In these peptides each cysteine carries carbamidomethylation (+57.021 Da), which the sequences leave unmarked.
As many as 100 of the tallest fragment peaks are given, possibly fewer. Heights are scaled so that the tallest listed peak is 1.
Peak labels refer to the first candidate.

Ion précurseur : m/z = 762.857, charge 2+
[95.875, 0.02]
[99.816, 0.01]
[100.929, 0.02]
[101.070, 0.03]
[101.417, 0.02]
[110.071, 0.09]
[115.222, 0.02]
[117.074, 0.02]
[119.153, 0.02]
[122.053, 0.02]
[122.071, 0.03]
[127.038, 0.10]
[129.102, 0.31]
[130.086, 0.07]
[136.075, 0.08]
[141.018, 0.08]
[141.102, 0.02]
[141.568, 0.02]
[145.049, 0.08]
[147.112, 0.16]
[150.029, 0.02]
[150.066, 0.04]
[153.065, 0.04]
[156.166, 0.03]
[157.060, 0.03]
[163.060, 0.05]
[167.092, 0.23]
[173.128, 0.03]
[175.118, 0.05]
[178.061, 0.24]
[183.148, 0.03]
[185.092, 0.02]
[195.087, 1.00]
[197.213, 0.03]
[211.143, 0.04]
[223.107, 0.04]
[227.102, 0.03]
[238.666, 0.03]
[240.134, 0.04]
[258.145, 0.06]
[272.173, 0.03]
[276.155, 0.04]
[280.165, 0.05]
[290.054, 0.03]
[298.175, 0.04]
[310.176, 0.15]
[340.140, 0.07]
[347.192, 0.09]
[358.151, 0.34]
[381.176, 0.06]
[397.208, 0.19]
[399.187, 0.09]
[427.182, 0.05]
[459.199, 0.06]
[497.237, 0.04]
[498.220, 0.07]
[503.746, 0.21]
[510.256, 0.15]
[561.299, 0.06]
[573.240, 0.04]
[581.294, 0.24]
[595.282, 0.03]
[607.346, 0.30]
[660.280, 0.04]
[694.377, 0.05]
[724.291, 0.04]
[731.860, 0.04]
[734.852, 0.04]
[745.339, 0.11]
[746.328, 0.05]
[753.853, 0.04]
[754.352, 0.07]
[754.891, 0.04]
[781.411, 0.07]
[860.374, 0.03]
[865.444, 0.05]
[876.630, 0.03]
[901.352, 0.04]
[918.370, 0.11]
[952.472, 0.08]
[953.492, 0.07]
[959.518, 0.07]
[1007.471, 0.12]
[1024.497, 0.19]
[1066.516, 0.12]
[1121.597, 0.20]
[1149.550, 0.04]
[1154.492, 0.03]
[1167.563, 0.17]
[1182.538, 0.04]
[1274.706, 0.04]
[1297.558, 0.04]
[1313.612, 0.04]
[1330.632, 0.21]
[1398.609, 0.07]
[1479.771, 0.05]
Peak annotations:
147.11: y1 +K
310.18: y2 +Y
397.21: y3 +S
607.35: y5 +PL
865.44: y8 +GSN
952.47: y9 +S
1066.52: y10 +N
1167.56: y11 +T
1330.63: y12 +Y
195.09: b2 +GH
358.15: b3 +Y
459.20: b4 +T
573.24: b5 +N
660.28: b6 +S
918.37: b9 +GSN
129.10: y1-H2O
130.09: y1-NH3
1149.55: y11-H2O
1313.61: y12-NH3
340.14: b3-H2O
901.35: b9-NH3
167.09: a2
753.85: precursor-H2O^2+
183.15: PL-CO internal
211.14: PL internal
280.17: PLS-H2O internal
298.18: PLS internal
110.07: immonium H
136.08: immonium Y
ID: GHYTNSGSNPLSYK (high)
Elemental formula: C66H97N19O23 | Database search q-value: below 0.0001 | Neutral mass: 1523.699 Da | Order not shown by the fragments: G1-H2, G7-N9, P10-L11

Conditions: Origin (species): Prevotella intermedia ATCC 25611 = DSM 20706. Recorded for this sample: strain: ATCC 25611; medium: brain-heart infusion and tryptic soy broth with hemin, vitamin K and cysteine; time: 24 h growth. Cleavage enzyme: trypsin. Instrument: Orbitrap Fusion Lumos.